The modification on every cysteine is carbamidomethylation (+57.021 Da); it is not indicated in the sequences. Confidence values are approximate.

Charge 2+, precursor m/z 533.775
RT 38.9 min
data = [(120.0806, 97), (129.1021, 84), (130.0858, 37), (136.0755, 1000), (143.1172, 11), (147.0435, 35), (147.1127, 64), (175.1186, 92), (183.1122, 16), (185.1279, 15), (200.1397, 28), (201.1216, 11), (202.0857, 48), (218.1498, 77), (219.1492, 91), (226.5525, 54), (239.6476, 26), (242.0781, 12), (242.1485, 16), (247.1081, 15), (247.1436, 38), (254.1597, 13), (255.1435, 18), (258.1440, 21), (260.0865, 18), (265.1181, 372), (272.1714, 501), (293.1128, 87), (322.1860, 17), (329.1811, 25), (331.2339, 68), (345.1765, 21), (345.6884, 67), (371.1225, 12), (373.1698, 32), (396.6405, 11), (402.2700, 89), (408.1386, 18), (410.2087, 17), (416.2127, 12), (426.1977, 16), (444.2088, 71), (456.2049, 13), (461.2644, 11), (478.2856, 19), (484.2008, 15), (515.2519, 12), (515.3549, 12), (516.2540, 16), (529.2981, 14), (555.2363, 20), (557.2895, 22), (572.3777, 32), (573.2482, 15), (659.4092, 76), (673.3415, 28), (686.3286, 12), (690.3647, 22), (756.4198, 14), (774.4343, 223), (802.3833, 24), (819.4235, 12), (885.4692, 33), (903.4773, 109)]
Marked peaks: 147.1127: y1+ +K, 218.1498: y2+ +A, 331.2339: y3+ +L, 402.2700: y4+ +A, 515.3549: y5+ +I, 572.3777: y6+ +G, 659.4092: y7+ +S, 774.4343: y8+ +D, 903.4773: y9+ +E, 293.1128: b2+ +YE, 408.1386: b3+ +D, 129.1021: y1-H2O+, 130.0858: y1-NH3+, 200.1397: y2-H2O+, 201.1216: y2-NH3+, 756.4198: y8-H2O+, 885.4692: y9-H2O+, 265.1181: a2+, 185.1279: internal IA, 242.0781: internal DSG-H2O, 242.1485: internal GIA, 258.1440: internal SGI, 260.0865: internal DSG, 329.1811: internal SGIA, 373.1698: internal DSGI, 136.0755: imm(Y)
Candidate: YEDSGIALAK [0.99]
Mods: none; Molecular formula: C47H75N11O17; Calculated monoisotopic mass: 1065.5342 Da; Explained intensity: 62%; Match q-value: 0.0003; Organism: Fervidobacterium changbaicum; Residues the ladder does not order: none

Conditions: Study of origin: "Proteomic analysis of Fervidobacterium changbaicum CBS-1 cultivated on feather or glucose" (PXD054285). The sample under study is from Fervidobacterium changbaicum. The sample: strain: CBS-1; genome: CP026721. The proteins underwent trypsin digestion. The experiment used Orbitrap Exploris 480 as its mass spectrometer.